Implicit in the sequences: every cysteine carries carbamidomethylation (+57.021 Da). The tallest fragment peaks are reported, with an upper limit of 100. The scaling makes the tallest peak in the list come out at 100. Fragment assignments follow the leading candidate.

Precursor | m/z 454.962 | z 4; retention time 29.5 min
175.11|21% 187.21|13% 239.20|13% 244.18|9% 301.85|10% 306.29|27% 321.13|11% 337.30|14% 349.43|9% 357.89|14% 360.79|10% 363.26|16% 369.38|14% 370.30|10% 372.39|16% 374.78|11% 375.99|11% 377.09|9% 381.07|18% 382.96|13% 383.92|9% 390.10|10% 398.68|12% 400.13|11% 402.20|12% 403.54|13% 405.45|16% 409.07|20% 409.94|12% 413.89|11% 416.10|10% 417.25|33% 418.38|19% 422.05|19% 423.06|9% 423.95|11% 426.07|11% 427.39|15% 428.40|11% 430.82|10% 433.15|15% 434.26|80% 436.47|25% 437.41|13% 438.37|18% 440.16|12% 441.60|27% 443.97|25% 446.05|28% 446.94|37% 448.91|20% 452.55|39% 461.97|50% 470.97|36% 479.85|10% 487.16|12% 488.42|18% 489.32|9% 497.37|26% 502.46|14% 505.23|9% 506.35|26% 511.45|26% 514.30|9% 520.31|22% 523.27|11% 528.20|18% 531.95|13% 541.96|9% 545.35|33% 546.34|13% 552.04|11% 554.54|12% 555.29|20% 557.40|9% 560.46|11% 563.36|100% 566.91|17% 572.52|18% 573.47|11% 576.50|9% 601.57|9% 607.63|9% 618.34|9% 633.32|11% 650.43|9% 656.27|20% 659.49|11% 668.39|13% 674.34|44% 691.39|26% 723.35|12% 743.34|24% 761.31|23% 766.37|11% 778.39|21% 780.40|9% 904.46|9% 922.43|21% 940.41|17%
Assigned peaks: 175.11 y1 | 306.29 y2 | 434.26 y3 | 563.36 y4 | 691.39 y5 | 778.39 y6 | 244.18 b2 | 766.37 b7 | 427.39 b8^2 | 940.41 b9 | 470.97 b9^2 | 520.31 b10^2 | 417.25 y3-NH3 | 545.35 y4-H2O | 461.97 b13^3 or b9-H2O^2 | 674.34 y5-NH3 or y12-H2O^2
Shortlist: {"ENHAKADSSVSQEQMR": "near certain"}
Modifications: none; Monoisotopic mass: 1815.8170 Da; Bond coverage: 10 of 15; Source protein: Protein kinase C and casein kinase substrate in neurons protein 3 isoform X1 (PACSIN3, A0ABM5F9P9); Residues: 192-207; Observed mass: 1815.819 Da

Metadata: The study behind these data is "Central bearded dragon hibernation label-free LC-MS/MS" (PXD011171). Species sampled: Pogona vitticeps. Protein cleavage by trypsin. Run on Orbitrap Fusion Lumos. Fragment masses are of low resolution, good to about 0.5 m/z.